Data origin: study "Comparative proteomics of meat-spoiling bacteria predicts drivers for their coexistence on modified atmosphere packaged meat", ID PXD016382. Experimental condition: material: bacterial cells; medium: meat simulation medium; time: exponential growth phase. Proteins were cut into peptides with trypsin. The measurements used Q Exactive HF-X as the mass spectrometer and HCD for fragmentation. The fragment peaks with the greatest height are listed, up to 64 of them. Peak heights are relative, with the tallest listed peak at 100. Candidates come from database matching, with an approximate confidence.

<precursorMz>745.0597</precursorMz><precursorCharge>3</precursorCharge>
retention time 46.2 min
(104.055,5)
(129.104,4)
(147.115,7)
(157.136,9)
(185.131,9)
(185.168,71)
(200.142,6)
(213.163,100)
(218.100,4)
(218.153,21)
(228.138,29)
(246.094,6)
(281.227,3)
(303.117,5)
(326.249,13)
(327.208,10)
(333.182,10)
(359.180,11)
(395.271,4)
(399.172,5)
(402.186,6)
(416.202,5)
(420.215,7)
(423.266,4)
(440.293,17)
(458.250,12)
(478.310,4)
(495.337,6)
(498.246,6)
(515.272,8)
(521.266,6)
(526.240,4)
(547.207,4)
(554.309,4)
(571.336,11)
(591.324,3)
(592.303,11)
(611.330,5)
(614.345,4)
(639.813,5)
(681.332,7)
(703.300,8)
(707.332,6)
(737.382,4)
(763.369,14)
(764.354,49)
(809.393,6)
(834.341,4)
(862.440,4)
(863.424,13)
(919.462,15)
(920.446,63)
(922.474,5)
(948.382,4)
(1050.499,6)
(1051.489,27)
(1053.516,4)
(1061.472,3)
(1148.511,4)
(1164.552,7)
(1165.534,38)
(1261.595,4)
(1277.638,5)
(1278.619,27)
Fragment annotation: 147.12 y1 +K, 218.15 y2 +A, 681.33 y7, 809.39 y8 +Q, 922.47 y9 +I, 1053.52 y10 +M, 185.13 b2 +AI, 129.10 y1-H2O, 200.14 y2-H2O, 157.14 a2, 104.06 imm. M
Interpretation: AILSGAQAANSPVMIQTSM[+15.9949]GAAK (90%)
Modifications: oxidation on M19 | Chemical formula: C93H161N27O32S2 | Monoisotopic mass: 2232.1242 Da | Precursor error: +14.8 ppm | Intensity explained: 11% | Bonds covered: 7 of 22 | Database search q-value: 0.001 | Order not shown by the fragments: A1-I2, L3-V13, T17-A21
Probable second peptide in the scan: IVINMGVGDATSNAK [z=2] - 213.16 b2, 326.25 b3, 440.29 b4, 571.34 b5, 763.37 y8, 862.44 y9, 919.46 y10, 1050.50 y11, 1164.55 y12, 1277.64 y13